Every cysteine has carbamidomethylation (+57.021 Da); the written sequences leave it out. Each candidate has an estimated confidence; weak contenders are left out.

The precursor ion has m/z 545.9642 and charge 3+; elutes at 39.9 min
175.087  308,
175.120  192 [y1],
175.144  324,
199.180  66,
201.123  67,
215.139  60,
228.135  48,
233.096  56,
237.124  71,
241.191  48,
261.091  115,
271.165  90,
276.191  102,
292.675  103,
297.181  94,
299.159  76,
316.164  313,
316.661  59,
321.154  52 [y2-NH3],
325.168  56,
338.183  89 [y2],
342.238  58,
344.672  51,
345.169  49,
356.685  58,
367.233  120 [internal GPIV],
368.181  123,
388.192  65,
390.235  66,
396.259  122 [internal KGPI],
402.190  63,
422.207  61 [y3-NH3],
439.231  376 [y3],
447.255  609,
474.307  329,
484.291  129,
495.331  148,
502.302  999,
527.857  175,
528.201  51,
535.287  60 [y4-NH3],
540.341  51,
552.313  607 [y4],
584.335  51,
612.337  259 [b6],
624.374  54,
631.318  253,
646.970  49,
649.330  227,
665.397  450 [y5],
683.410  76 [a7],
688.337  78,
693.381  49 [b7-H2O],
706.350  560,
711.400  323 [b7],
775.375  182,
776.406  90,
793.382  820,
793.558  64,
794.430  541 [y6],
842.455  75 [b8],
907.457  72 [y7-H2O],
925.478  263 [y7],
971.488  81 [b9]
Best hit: SEKGPIVMELLTYR (0.99)
Modifications: none
Elemental formula: C73H122N18O22S
Calculated mass: 1634.8702 Da
Mass error: +0.4 ppm
Explained intensity: 34%
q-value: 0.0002
Protein: Pyruvate dehydrogenase E1 component subunit alpha (PDHA2, A0A8U0SWV0)
Location: 276-289
Observed mass: 1634.871 Da
Order not shown by the fragments: S1-I6

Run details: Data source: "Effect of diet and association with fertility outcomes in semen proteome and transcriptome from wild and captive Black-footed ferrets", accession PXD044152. Sample from Mustela nigripes. Semen pellets lysed in RIPA buffer with protease/phosphatase inhibitors; S-Trap tryptic digestion; C18 nanoLC (60 min) on Orbitrap Exploris 480, data-dependent top-30 HCD acquisition; label-free quantification with MSFragger/IonQuant. Sample conditions: material: semen (pooled by diet group); method: C18 nanoLC 60 min, Orbitrap Exploris 480, data-dependent acquisition. Proteins were cut into peptides with trypsin.